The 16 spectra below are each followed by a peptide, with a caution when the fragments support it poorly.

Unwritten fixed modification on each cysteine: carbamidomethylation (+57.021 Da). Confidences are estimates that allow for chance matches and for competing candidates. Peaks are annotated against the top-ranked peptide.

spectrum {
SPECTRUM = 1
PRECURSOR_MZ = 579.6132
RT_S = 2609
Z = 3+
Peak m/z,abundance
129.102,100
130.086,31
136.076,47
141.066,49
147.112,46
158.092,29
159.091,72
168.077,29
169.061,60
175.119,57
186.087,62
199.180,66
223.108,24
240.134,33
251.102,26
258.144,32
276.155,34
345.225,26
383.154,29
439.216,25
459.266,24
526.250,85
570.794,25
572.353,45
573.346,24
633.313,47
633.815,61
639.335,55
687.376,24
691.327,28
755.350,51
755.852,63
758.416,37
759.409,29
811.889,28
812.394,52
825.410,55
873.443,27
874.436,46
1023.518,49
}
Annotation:
147.112: y1
276.155: y2
439.216: y3
526.250: y4
639.335: y5
825.410: y6
1023.518: y8
186.087: b2
129.102: y1-H2O
130.086: y1-NH3
258.144: y2-H2O
168.077: b2-H2O
169.061: b2-NH3
158.092: a2
223.108: SY-CO internal
251.102: SY internal
136.076: Imm-Y
159.091: Imm-W
Top candidate: ANNN[Deamidated]GKNPTWLSYEK
Confidence: tentative
Other candidates: ANNNGKN[Deamidated]PTWLSYEK - doubtful; ANN[Deamidated]NGKNPTWLSYEK - doubtful

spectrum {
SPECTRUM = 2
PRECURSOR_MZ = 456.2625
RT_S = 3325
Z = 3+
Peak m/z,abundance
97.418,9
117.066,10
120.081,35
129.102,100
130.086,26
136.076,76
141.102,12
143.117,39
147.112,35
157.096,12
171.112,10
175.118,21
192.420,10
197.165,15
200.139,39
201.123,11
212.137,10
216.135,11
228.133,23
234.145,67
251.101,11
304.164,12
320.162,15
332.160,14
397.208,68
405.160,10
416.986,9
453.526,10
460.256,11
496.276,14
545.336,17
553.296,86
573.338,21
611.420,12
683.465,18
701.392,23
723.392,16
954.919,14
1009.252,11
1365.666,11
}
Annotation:
147.112: y1
234.145: y2
397.208: y3
496.276: y4
553.296: y5
460.256: b3
573.338: b4
701.392: b6
129.102: y1-H2O
130.086: y1-NH3
216.135: y2-H2O
143.117: GL-CO internal
157.096: GV internal
171.112: GL internal
228.133: GLG internal
251.101: YS internal
304.164: IW[Dioxidation]-CO internal
320.162: GVY internal
332.160: IW[Dioxidation] internal
136.076: Imm-Y
Top candidate: KIW[Dioxidation]LAGLGVYSK
Confidence: fairly confident

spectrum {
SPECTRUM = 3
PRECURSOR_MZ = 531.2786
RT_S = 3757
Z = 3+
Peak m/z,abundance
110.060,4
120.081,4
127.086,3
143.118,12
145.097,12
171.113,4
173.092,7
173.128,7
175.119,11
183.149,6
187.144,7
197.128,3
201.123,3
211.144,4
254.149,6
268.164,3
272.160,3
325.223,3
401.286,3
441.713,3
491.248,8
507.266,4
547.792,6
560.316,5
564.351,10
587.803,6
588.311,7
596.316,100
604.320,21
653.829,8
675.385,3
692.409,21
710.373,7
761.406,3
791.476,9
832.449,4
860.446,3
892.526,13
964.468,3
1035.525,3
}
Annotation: none
Top candidate: no confident match

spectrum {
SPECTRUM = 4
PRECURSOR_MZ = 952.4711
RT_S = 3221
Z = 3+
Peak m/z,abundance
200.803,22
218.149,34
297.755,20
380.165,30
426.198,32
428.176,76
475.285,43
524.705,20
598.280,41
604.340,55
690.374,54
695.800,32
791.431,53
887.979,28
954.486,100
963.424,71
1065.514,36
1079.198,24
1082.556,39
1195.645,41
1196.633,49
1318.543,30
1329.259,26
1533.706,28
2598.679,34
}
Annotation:
218.149: y2
475.285: y5
690.374: y8
791.431: y9
954.486: y10
1082.556: y11
1195.645: y12
380.165: b4
963.424: b10
695.800: b15²⁺
1065.514: y11-NH3
428.176: PASGD internal
Top candidate: GHGQPVSNAN[Deamidated]PASGDVAVLQYTGGTTGVAK with an M+1 precursor
Confidence: tentative
Other candidates: GHGQPVSN[Deamidated]ANPASGDVAVLQYTGGTTGVAK with an M+1 precursor - doubtful

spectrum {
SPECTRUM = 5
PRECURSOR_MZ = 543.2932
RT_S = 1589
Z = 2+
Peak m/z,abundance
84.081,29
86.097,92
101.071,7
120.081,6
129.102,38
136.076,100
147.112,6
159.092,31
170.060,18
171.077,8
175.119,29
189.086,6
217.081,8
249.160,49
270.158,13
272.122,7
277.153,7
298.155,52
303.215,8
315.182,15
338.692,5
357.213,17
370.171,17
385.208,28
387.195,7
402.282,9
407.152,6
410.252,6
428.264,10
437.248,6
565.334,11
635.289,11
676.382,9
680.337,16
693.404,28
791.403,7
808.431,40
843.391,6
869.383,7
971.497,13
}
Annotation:
147.112: y1
303.215: y2
402.282: y3
693.404: y5
808.431: y6
971.497: y7
277.153: b2
129.102: y1-H2O
676.382: y5-NH3
338.692: y5-NH3²⁺
791.403: y6-NH3
249.160: a2
84.081: Imm-K-NH3
86.097: Imm-L/I
101.071: Imm-Q
136.076: Imm-Y
Top candidate: LYDQYVRK with an M+1 precursor
Confidence: confident

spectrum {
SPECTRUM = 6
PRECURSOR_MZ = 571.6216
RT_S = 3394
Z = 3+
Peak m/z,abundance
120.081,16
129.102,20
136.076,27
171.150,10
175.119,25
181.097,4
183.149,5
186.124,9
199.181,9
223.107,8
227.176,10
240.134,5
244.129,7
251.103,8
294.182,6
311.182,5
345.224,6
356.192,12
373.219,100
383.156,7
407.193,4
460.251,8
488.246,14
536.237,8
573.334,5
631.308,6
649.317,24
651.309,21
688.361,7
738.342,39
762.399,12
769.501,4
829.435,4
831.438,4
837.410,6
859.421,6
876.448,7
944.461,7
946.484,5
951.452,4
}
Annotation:
175.119: y1
373.219: y3
488.246: y4
651.309: y5
738.342: y6
837.410: y7
951.452: y8
244.129: b2
407.193: b3
536.237: b4
649.317: b5
762.399: b6
876.448: b7
356.192: y3-NH3
631.308: b5-H2O
859.421: b7-NH3
199.181: LL-CO internal
223.107: SY-CO internal
227.176: LL internal
251.103: SY internal
136.076: Imm-Y
Top candidate: KDYELLNVSYDPTR
Confidence: confident

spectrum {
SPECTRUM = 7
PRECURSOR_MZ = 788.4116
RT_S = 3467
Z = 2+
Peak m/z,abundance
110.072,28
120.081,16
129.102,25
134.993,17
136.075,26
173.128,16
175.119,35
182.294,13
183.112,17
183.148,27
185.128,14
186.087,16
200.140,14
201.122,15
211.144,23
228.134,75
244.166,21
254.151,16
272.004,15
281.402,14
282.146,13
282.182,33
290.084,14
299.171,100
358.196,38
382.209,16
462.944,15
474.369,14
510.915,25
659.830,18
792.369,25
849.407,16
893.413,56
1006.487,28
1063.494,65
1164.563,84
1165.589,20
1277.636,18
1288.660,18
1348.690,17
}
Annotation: none
Top candidate: no reliable match

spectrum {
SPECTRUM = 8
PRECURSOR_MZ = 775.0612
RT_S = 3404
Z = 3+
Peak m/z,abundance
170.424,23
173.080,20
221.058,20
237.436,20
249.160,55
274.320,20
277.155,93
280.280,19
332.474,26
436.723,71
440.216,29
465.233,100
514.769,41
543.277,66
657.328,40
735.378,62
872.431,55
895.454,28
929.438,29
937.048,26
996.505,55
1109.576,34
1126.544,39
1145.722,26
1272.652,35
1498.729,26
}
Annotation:
277.155: y5²⁺
735.378: b7
872.431: b8
436.723: b8²⁺
465.233: b9²⁺
514.769: b10²⁺
543.277: b11²⁺
657.328: b13²⁺
Top candidate: VN[Ammonia-loss]GERPVHGVGIDENITTASFK
Confidence: doubtful

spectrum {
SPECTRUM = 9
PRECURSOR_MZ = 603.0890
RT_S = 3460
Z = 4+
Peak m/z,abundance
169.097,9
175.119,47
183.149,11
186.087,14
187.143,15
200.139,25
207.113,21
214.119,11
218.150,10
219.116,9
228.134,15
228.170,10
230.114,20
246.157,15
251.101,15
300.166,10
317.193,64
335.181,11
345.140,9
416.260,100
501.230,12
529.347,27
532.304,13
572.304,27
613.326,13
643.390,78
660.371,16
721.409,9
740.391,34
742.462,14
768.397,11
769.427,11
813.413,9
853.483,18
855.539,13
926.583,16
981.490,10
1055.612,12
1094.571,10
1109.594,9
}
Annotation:
175.119: y1
246.157: y2
317.193: y3
416.260: y4
529.347: y5
643.390: y6
742.462: y7
855.539: y8
926.583: y9
1055.612: y10
228.170: b2
572.304: b6
335.181: b7²⁺
740.391: b8
853.483: b9
1109.594: b12
721.409: b22³⁺
300.166: y3-NH3
769.427: y15-NH3²⁺
768.397: b16-NH3²⁺
169.097: PA internal
186.087: NA internal
200.139: KA internal
214.119: VN internal
228.134: LN internal
345.140: ASGE internal
Top candidate: VKASGEPALNAADKEALVNIVAAR with an M+2 precursor
Confidence: confident

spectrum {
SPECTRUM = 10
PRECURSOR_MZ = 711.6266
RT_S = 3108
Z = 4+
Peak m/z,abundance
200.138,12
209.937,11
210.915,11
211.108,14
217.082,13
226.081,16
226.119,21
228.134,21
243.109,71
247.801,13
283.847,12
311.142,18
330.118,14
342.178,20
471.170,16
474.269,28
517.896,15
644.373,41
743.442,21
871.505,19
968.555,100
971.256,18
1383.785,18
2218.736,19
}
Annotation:
474.269: y4
644.373: y6
743.442: y7
871.505: y9
968.555: y10
243.109: b2
226.081: b2-NH3
200.138: QV-CO internal
226.119: PGA internal
228.134: QV internal
Top candidate: NQAQVEDMKGVHSVHVLPGAVAVVAER with an M+3 precursor
Confidence: tentative
Other candidates: NQAQ[Deamidated]VEDMKGVHSVHVLPGAVAVVAER with an M+2 precursor - doubtful
Deamidation and a 13C precursor both add about 1 Da.

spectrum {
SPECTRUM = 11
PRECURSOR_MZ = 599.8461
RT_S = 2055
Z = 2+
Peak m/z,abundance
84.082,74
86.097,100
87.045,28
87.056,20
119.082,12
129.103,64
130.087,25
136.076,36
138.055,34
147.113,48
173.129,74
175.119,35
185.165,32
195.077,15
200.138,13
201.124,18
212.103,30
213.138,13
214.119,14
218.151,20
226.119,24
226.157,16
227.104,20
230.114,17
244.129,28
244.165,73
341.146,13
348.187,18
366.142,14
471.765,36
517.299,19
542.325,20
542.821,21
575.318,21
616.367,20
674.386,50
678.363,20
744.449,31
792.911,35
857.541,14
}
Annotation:
147.113: y1
218.151: y2
517.299: y5
616.367: y6
857.541: y8
542.325: y10²⁺
212.103: b2
341.146: b3
129.103: y1-H2O
130.087: y1-NH3
200.138: y2-H2O
201.124: y2-NH3
195.077: b2-NH3
87.056: a1
84.082: Imm-K-NH3
86.097: Imm-L/I
542.821: y10²⁺+i
Top candidate: NPEIKVGELAK with an M+1 precursor
Confidence: confident

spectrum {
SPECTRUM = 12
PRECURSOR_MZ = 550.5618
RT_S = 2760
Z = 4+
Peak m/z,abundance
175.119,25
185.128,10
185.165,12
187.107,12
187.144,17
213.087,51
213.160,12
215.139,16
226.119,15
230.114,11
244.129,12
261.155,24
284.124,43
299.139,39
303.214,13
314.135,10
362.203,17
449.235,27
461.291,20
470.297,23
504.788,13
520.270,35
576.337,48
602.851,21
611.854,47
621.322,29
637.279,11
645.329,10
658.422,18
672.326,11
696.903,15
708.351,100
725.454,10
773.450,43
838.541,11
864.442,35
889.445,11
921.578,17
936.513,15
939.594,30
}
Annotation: none
Top candidate: no confident match

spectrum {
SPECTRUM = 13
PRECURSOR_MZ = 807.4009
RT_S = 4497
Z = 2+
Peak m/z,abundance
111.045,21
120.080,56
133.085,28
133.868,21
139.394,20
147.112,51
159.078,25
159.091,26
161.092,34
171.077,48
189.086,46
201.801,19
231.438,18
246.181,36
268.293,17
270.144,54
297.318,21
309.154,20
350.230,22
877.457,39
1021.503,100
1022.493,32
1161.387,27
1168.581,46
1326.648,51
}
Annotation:
147.112: y1
246.181: y2
877.457: y7
1021.503: y9
1168.581: y10
1326.648: y12
189.086: b2
171.077: b2-H2O
270.144: b3-H2O
161.092: a2
159.078: GT internal
120.080: Imm-F
159.091: Imm-W
Top candidate: TSVGTFGSGWGW[Dioxidation]LVK
Confidence: tentative
Other candidates: TSVGTFGSGW[Dioxidation]GWLVK - tentative
Same sequence; the site is what is uncertain.

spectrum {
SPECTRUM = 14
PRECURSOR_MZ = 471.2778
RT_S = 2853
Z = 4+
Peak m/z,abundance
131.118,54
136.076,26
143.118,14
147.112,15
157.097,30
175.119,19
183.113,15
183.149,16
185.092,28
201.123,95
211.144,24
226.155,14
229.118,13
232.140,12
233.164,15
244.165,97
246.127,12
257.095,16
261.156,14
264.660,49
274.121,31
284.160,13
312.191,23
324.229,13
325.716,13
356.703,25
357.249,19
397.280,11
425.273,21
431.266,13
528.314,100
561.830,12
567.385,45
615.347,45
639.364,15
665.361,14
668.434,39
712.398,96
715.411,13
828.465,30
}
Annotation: none
Top candidate: unknown

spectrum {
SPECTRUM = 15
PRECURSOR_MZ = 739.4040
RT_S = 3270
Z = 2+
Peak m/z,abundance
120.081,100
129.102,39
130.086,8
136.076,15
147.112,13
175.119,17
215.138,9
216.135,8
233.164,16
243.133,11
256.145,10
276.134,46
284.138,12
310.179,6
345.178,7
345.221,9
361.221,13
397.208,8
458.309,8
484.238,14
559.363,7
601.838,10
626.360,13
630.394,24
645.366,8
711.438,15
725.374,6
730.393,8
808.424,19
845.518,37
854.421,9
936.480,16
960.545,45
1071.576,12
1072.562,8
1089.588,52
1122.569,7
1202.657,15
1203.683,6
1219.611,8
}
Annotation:
175.119: y1
345.221: y3
458.309: y4
559.363: y5
630.394: y6
845.518: y8
960.545: y9
1089.588: y10
1202.657: y11
601.838: y11²⁺
276.134: b3
1071.576: y10-H2O
1072.562: y10-NH3
730.393: precursor-H2O²⁺
215.138: TL internal
216.135: SK internal
243.133: IE internal
120.081: Imm-F
Top candidate: AGFIEDSKATLGLR
Confidence: confident

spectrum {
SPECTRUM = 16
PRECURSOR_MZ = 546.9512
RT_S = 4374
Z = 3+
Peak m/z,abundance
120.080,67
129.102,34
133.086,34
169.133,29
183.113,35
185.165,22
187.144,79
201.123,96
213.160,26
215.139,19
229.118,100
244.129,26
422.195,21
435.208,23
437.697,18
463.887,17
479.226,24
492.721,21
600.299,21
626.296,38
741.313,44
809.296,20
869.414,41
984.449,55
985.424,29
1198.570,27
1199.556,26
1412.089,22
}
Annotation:
422.195: y3
479.226: y4
626.296: y5
741.313: y6
869.414: y7
435.208: y7²⁺
984.449: y8
492.721: y8²⁺
1198.570: y10
229.118: b2
129.102: y1-H2O
201.123: a2
185.165: LV-CO internal
187.144: TI-CO internal
213.160: LV internal
215.139: TI internal
244.129: DK internal
120.080: Imm-F
Top candidate: LDLVTIDKDFGGW[Dioxidation]K
Confidence: fairly confident

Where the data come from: The proteins had been digested by trypsin. The fragmentation method was HCD, and the measurements were made on Q Exactive.